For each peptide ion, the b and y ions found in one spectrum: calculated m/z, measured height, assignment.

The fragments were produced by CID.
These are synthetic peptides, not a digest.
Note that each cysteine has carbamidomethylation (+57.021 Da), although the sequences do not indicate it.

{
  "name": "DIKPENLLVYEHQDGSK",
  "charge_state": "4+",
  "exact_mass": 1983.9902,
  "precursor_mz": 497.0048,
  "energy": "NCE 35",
  "mz": [147.113, 179.110, 224.442, 229.118, 234.145, 267.456, 291.166, 292.158, 321.810, 336.159, 349.179, 354.833, 357.213, 392.528, 400.680, 405.721, 406.193, 430.223, 454.266, 462.263, 482.212, 511.251, 511.798, 527.275, 531.746, 534.252, 543.602, 565.618, 583.309, 584.625, 588.288, 593.329, 613.635, 623.995, 644.830, 657.851, 671.311, 697.352, 701.852, 726.380, 766.373, 790.409, 800.353, 810.436, 814.899, 923.520, 963.417, 1022.588],
  "intensity": [1, 1, 1, 6, 1, 1, 1, 1, 1, 1, 4, 9, 2, 23, 2, 29, 29, 4, 4, 20, 25, 1, 6, 1, 82, 1, 1, 1, 3, 2, 100, 2, 1, 3, 22, 1, 1, 20, 1, 1, 2, 1, 1, 22, 1, 3, 1, 1],
  "assignment": ["y1", "b3^2", "y6^3", "b2", "y2", "y7^3", "y3", "b5^2", "y8^3", "y6^2", "b6^2", "y9^3", "b3", "y10^3", "y7^2", "b7^2", "y4", "y11^3", "b4", "b8^2", "y8^2", "y13^3", "b9^2", "b13^3", "y9^2", "y5", "y14^3", "b14^3", "b5", "b15^3", "y10^2", "b10^2", "b16^3", "y16^3", "y11^2", "b11^2", "y6", "b6", "y12^2", "b12^2", "y13^2", "b13^2", "y7", "b7", "y14^2", "b8", "y8", "b9"]
}

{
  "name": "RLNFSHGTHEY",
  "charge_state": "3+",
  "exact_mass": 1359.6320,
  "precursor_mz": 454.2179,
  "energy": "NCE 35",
  "mz": [182.081, 266.156, 270.192, 275.119, 309.672, 311.124, 372.159, 378.201, 384.235, 406.712, 415.675, 448.183, 457.236, 489.209, 525.765, 531.304, 549.230, 590.286, 602.773, 606.252, 618.336, 743.311, 755.395, 812.416, 830.343, 913.464, 1050.523, 1091.454],
  "intensity": [12, 1, 1, 3, 5, 6, 16, 20, 17, 8, 2, 53, 1, 1, 100, 13, 3, 40, 1, 25, 23, 10, 3, 2, 2, 6, 1, 1],
  "assignment": ["y1", "b4^2", "b2", "y4^2", "b5^2", "y2", "y6^2", "b6^2", "b3", "b7^2", "y7^2", "y3", "b8^2", "y8^2", "b9^2", "b4", "y4", "b10^2", "y10^2", "y5", "b5", "y6", "b6", "b7", "y7", "b8", "b9", "y9"]
}

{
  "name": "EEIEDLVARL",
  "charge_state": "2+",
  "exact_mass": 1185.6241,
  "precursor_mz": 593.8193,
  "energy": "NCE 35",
  "mz": [259.092, 286.200, 288.203, 359.240, 372.177, 408.235, 458.309, 464.777, 501.219, 528.272, 529.298, 571.393, 616.246, 686.420, 729.330, 815.462, 828.399, 899.436, 928.546, 1055.537, 1057.589],
  "intensity": [9, 1, 29, 92, 5, 2, 83, 15, 4, 100, 1, 26, 3, 37, 9, 34, 13, 5, 20, 3, 1],
  "assignment": ["b2", "y5^2", "y2", "y3", "b3", "y7^2", "y4", "y8^2", "b4", "b9^2", "y9^2", "y5", "b5", "y6", "b6", "y7", "b7", "b8", "y8", "b9", "y9"]
}

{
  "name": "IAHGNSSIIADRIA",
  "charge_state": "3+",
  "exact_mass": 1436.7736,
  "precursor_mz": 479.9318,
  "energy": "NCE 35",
  "mz": [180.124, 185.128, 190.108, 203.139, 247.130, 273.156, 322.187, 329.698, 334.162, 359.240, 379.209, 386.240, 429.756, 447.246, 473.272, 474.267, 493.252, 530.293, 540.278, 545.304, 580.284, 618.328, 627.333, 658.388, 662.852, 667.316, 674.870, 771.472, 780.400, 858.504, 893.484, 945.536],
  "intensity": [1, 17, 1, 27, 3, 7, 2, 79, 10, 27, 17, 15, 21, 93, 31, 40, 2, 4, 11, 100, 8, 53, 28, 46, 14, 17, 77, 10, 52, 2, 2, 1],
  "assignment": ["y3^2", "b2", "b4^2", "y2", "b5^2", "y5^2", "b3", "y6^2", "b7^2", "y3", "b4", "y7^2", "y8^2", "b9^2", "y9^2", "y4", "b5", "y10^2", "b11^2", "y5", "b6", "b12^2", "y12^2", "y6", "y13^2", "b7", "b13^2", "y7", "b8", "y8", "b9", "y9"]
}

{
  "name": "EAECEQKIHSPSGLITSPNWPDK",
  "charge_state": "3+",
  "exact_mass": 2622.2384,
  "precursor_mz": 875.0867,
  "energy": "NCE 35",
  "mz": [262.140, 273.140, 330.130, 330.161, 359.193, 378.687, 422.203, 438.182, 490.160, 529.269, 545.272, 563.253, 606.769, 614.322, 619.203, 655.296, 659.315, 698.812, 706.364, 727.322, 747.261, 749.880, 756.367, 783.865, 818.410, 840.406, 843.400, 874.952, 875.356, 890.930, 934.446, 938.999, 944.447, 982.973, 988.440, 1003.029, 1039.994, 1057.531, 1067.550, 1125.499, 1133.034, 1147.565, 1170.615, 1181.560, 1212.531, 1227.637, 1239.074, 1247.605, 1309.584, 1314.669, 1396.616, 1411.722, 1453.638, 1498.754, 1566.722, 1635.812, 1679.806, 1748.897, 1780.853],
  "intensity": [1, 1, 3, 3, 28, 1, 1, 1, 2, 3, 9, 10, 19, 1, 9, 3, 4, 5, 32, 4, 6, 23, 38, 20, 27, 40, 47, 1, 1, 5, 12, 12, 100, 1, 15, 10, 10, 52, 8, 26, 33, 13, 8, 1, 28, 12, 8, 2, 1, 7, 1, 37, 1, 16, 1, 1, 1, 1, 1],
  "assignment": ["y2", "y4^2", "b3", "y5^2", "y3", "y6^2", "y7^2", "b7^2", "b4", "y9^2", "y4", "b9^2", "b10^2", "y11^2", "b5", "b11^2", "y5", "b12^2", "y13^2", "b13^2", "b6", "y14^2", "y6", "b14^2", "y15^2", "b15^2", "y7", "y16^2", "b7", "b16^2", "b17^2", "y17^2", "y8", "b18^2", "b8", "y18^2", "b19^2", "y9", "y19^2", "b9", "b20^2", "y20^2", "y10", "b21^2", "b10", "y11", "b22^2", "y22^2", "b11", "y12", "b12", "y13", "b13", "y14", "b14", "y15", "b15", "y16", "b16"]
}